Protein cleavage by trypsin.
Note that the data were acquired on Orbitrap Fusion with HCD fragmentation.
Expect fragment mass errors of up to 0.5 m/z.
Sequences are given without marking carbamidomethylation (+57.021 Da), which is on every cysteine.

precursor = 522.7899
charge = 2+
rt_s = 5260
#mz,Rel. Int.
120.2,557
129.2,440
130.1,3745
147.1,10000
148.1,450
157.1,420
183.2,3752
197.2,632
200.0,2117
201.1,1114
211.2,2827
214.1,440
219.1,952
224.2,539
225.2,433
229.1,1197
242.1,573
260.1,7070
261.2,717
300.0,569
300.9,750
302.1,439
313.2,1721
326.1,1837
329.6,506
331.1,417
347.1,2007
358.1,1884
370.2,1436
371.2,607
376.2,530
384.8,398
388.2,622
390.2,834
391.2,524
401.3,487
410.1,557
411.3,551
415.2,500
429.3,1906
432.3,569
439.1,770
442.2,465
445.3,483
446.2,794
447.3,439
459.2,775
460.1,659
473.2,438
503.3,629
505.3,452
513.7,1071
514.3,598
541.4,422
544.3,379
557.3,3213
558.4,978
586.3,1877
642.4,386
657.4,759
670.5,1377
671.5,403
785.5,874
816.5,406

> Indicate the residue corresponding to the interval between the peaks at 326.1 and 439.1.
Spacing 113.0 -> leucine or isoleucine (L/I), residue mass 113.1.

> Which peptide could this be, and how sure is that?
LDPLFAQIQ (prob. 99%)

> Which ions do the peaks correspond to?
147.1  y1
211.2  b2-18
229.1  b2
242.1  y2-18
260.1  y2
326.1  b3
370.2  y3-18
388.2  y3
439.1  b4
442.2  y4-17
459.2  y4
513.7  p-18^2
586.3  b5
657.4  b6
785.5  b7

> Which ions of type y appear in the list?
y1, y2, y3 and y4.

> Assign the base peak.
m/z 147.1 is identified as y1, representing the last residue (Q), charge 1+.